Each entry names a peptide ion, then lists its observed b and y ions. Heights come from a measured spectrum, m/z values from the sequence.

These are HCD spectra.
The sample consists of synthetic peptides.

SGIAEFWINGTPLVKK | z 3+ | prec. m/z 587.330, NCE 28
145.061 <76> (b2)
147.113 <78> (y1)
258.145 <283> (b3)
275.208 <90> (y2)
292.710 <27> (y5(2+))
329.182 <69> (b4)
343.234 <9> (y6(2+))
371.745 <14> (y7(2+))
374.276 <25> (y3)
428.766 <30> (y8(2+))
458.225 <40> (b5)
485.308 <37> (y9(2+))
578.348 <127> (y10(2+))
584.413 <176> (y5)
605.293 <36> (b6)
651.882 <240> (y11(2+))
685.461 <22> (y6)
716.403 <266> (y12(2+))
742.482 <113> (y7)
751.922 <999> (y13(2+))
791.372 <58> (b7)
808.464 <127> (y14(2+))
836.975 <95> (y15(2+))
856.525 <247> (y8)
904.456 <16> (b8)
969.609 <109> (y9)
1155.688 <32> (y10)
1302.757 <9> (y11)

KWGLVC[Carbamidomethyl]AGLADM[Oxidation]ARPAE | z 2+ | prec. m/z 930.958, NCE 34
148.060 <294> (y1)
219.098 <250> (y2)
315.182 <717> (b2)
316.150 <565> (y3)
372.203 <266> (b3)
472.251 <235> (y4)
485.287 <578> (b4)
543.289 <384> (y5)
584.355 <769> (b5)
690.324 <712> (y6)
744.386 <284> (b6)
773.387 <203> (b14(2+))
805.351 <280> (y7)
815.423 <299> (b7)
857.432 <152> (b16(2+))
866.911 <169> (y16(2+))
872.445 <96> (b8)
876.388 <549> (y8)
985.529 <184> (b9)
989.472 <240> (y9)
1046.494 <824> (y10)
1056.566 <172> (b10)
1117.531 <575> (y11)
1171.593 <249> (b11)
1277.561 <999> (y12)
1376.630 <371> (y13)
1546.735 <226> (y15)

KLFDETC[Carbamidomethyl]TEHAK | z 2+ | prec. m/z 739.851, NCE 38
147.113 <189> (y1)
218.150 <384> (y2)
242.186 <299> (b2)
355.209 <999> (y3)
389.255 <166> (b3)
484.251 <162> (y4)
504.282 <177> (b4)
585.299 <200> (y5)
631.280 <107> (b10(2+))
633.324 <61> (b5)
675.803 <57> (y11(2+))
734.372 <65> (b6)
745.330 <256> (y6)
846.377 <375> (y7)
894.403 <58> (b7)
975.420 <385> (y8)
995.450 <97> (b8)
1090.447 <438> (y9)
1124.493 <265> (b9)
1237.515 <789> (y10)
1332.589 <66> (b11)
1350.599 <352> (y11)

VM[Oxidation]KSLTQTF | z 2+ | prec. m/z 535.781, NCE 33
166.086 <999> (y1)
247.111 <67> (b2)
267.134 <218> (y2)
375.206 <17> (b3)
402.718 <9> (b7(2+))
412.729 <12> (y7(2+))
462.238 <30> (b4)
486.247 <18> (y8(2+))
496.240 <7> (y4)
575.322 <25> (b5)
676.370 <29> (b6)
804.428 <36> (b7)
824.451 <78> (y7)
971.487 <41> (y8)

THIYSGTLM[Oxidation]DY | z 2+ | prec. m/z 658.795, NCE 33
182.081 <497> (y1)
239.114 <999> (b2)
297.108 <557> (y2)
352.198 <891> (b3)
380.685 <28> (b7(2+))
437.227 <19> (b8(2+))
444.144 <249> (y3)
515.261 <234> (b4)
557.228 <35> (y4)
602.293 <124> (b5)
659.315 <211> (b6)
760.362 <518> (b7)
873.446 <307> (b8)
1020.482 <92> (b9)
1135.509 <43> (b10)

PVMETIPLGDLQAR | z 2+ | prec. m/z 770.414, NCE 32
175.119 <18> (y1)
197.128 <179> (b2)
246.156 <8> (y2)
328.169 <82> (b3)
374.215 <7> (y3)
435.246 <21> (y8(2+))
457.212 <133> (b4)
487.299 <99> (y4)
558.259 <110> (b5)
602.326 <8> (y5)
659.347 <44> (y6)
671.343 <18> (b6)
672.353 <5> (y12(2+))
768.396 <2> (b7)
772.431 <23> (y7)
869.484 <999> (y8)
982.568 <99> (y9)
1083.616 <131> (y10)
1212.658 <77> (y11)
1343.699 <136> (y12)
1442.767 <14> (y13)